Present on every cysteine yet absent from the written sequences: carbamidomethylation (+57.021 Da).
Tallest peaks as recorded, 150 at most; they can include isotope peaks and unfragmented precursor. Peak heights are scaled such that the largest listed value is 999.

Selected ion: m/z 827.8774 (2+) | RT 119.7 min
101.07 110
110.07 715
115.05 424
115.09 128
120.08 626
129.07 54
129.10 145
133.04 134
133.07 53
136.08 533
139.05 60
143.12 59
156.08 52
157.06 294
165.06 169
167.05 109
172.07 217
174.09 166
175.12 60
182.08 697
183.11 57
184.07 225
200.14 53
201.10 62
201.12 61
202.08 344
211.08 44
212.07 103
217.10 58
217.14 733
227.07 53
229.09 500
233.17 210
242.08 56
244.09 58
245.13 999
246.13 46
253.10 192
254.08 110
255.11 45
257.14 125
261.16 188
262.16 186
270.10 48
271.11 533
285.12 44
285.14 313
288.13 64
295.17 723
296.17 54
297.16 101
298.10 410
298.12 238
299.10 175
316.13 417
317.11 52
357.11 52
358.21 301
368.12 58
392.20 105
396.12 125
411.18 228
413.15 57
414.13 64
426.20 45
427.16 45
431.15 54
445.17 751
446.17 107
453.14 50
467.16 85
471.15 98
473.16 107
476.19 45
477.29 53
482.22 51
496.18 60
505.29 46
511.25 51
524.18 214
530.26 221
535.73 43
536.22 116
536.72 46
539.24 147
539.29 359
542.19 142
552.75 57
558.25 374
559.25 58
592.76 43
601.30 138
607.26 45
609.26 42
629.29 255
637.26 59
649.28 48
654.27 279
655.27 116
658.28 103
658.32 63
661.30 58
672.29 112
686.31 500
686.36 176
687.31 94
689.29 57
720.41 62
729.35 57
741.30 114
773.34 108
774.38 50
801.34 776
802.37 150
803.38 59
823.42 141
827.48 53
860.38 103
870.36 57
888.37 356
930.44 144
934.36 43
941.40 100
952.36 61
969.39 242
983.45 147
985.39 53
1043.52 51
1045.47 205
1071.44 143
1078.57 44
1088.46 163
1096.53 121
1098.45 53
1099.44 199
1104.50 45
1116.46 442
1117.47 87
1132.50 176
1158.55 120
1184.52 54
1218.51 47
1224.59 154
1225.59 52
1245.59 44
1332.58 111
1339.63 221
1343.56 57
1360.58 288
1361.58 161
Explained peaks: 182.08 (y1 +Y), 295.17 (y2 +L), 539.29 (y4 +PF), 686.36 (y5 +F), 823.42 (y6 +H), 983.45 (y7 +C), 1096.53 (y8 +L), 1224.59 (y10 +GA), 1339.63 (y11 +N(+0.98)), 115.05 (b2 +GG), 229.09 (b3 +N), 316.13 (b4 +S), 431.15 (b5 +N(+0.98)), 969.39 (b10), 1116.46 (b11 +F), 607.26 (b12^2 +P), 1360.58 (b13 +F), 211.08 (b3-H2O), 212.07 (b3-NH3), 298.12 (b4-H2O), 413.15 (b5-H2O), 414.13 (b5-NH3), 471.15 (b6-NH3), 542.19 (b7-NH3), 952.36 (b10-NH3), 476.19 (b10-H2O^2), 1098.45 (b11-H2O), 1099.44 (b11-NH3), 1343.56 (b13-NH3), 672.29 (b13-NH3^2), 201.10 (a3), 288.13 (a4), 941.40 (a10), 1088.46 (a11), 1332.58 (a13), 244.09 (internal N(+0.98)GA), 299.10 (internal NSN(+0.98)-H2O), 317.11 (internal NSN(+0.98)), 358.21 (internal PFL), 392.20 (internal FPF), 411.18 (internal LCH), 445.17 (internal CHF), 482.22 (internal ALCH), 505.29 (internal FPFL), 558.25 (internal LCHF), 110.07 (immonium H), 120.08 (immonium F), 133.04 (immonium C(cam)), 136.08 (immonium Y), 296.17 (y2 M+1), 446.17 (internal CHF M+1), 559.25 (internal LCHF M+1), 1117.47 (b11 M+1), 1225.59 (y10 M+1), 1361.58 (b13 M+1)
Candidate sequences:
- GGNSN(+0.98)GALCHFPFLY - 99%
Elemental formula: C75H103N19O22S
Calculated monoisotopic mass: 1653.7246 Da
Precursor error: +9.5 ppm
Bond coverage: 12 of 14
Source protein: Fibronectin (FN1, P02751)
Species: Homo sapiens
Precursor neutral mass: 1653.740 Da
Residues the ladder does not order: G6-A7

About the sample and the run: The sample originates from Homo sapiens. Recorded for this sample: material: cell-derived extracellular matrix. The technique used to fragment the peptides was HCD.